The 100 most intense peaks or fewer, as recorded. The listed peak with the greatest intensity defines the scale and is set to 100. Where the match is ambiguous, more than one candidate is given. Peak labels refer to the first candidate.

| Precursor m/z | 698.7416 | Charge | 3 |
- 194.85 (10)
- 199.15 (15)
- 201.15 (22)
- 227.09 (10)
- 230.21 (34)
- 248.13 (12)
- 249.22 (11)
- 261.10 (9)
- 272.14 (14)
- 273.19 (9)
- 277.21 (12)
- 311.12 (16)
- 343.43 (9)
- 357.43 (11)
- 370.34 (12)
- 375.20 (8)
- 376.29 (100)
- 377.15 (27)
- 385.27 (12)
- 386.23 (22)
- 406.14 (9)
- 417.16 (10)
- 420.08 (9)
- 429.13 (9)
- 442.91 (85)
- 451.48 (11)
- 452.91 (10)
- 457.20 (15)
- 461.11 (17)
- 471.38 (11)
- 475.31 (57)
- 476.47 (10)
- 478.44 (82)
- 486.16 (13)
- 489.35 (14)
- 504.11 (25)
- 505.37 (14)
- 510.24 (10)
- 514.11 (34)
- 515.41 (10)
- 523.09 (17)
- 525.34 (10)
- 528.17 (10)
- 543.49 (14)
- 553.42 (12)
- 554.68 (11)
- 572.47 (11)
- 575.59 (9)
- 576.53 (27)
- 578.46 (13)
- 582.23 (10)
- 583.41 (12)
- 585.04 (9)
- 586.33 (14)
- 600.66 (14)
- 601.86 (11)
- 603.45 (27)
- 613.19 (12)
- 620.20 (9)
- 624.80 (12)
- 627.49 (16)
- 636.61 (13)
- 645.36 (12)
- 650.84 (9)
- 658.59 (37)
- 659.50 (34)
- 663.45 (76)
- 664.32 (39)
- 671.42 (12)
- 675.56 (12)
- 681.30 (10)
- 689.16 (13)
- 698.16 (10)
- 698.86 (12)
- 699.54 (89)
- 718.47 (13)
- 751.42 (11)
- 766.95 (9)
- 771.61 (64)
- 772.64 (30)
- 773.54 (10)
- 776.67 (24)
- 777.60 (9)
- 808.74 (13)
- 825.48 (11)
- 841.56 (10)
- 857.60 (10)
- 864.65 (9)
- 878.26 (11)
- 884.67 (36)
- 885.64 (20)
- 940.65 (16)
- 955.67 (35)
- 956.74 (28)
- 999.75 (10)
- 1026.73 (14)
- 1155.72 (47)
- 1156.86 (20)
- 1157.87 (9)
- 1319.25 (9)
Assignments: 376.29 y1, 475.31 y2, 576.53 y3, 663.45 y4, 543.49 b3, 658.59 b4, 771.61 b5, 884.67 b6, 442.91 b6++, 955.67 b7, 478.44 b7++, 1026.73 b8, 514.11 b8++, 1155.72 b9, 578.46 b9++, 515.41 a3, 776.67 y5 or y12++, 377.15 y1 isotope, 476.47 y2 isotope, 664.32 y4 isotope, 772.64 b5 isotope, 885.64 b6 isotope, 1156.86 b9 isotope
Possible identities:
  [TMT6plex]-AEIDILAAEYISTVK[TMT6plex] - 0.99
Modifications: a TMT 6/10/11-plex tag on the N-terminus and a TMT 6/10/11-plex tag on K15 | Matched intensity: 46% | Backbone bonds with an ion: 11 of 14 | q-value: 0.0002 | Species: Homo sapiens | Observed mass: 2093.203 Da | Order not shown by the fragments: A1-I3, Y10-I11

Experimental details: Taxonomy: Homo sapiens. Proteins were cut into peptides with trypsin. MS/MS on Orbitrap Fusion, fragmentation by HCD. Fragment tolerance: 0.5 m/z.